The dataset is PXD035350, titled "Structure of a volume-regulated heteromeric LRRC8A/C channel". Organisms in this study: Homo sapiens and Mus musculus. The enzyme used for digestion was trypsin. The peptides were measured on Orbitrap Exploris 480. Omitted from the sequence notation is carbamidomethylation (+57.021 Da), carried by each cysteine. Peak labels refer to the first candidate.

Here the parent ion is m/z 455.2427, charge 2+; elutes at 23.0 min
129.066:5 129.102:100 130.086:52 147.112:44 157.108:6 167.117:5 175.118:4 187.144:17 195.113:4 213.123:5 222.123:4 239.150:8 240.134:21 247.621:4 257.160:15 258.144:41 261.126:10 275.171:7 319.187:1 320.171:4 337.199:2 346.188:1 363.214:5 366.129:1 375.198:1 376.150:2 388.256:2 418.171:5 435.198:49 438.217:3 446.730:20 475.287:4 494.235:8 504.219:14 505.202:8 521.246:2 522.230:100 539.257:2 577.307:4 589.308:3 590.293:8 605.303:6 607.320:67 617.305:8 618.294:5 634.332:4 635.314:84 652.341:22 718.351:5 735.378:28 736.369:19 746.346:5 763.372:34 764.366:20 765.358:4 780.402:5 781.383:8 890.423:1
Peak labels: 147.112 is y1 +K | 275.171 is y2 +Q | 388.256 is y3 +L | 475.287 is y4 +S | 320.171 is b2 +RY | 435.198 is b3 +D | 522.230 is b4 +S | 635.314 is b5 +L | 763.372 is b6 +Q | 129.102 is y1-18 | 130.086 is y1-17 | 257.160 is y2-18 | 258.144 is y2-17 | 418.171 is b3-17 | 504.219 is b4-18 | 505.202 is b4-17 | 617.305 is b5-18 | 746.346 is b6-17 | 494.235 is a4 | 607.320 is a5 | 735.378 is a6 | 446.730 is precursor-17^2+ | 366.129 is int. YDS
Top candidate: RYDSLQK - 0.99
Elemental formula: C39H64N12O13; Share of listed intensity explained: 75%; Backbone bonds with an ion: 5 of 6; Protein: Centrosomal protein of 85 kDa (CEP85, Q6P2H3); Protein positions: 575-581; Observed mass: 908.471 Da; Residues whose order the peaks leave open: R1-Y2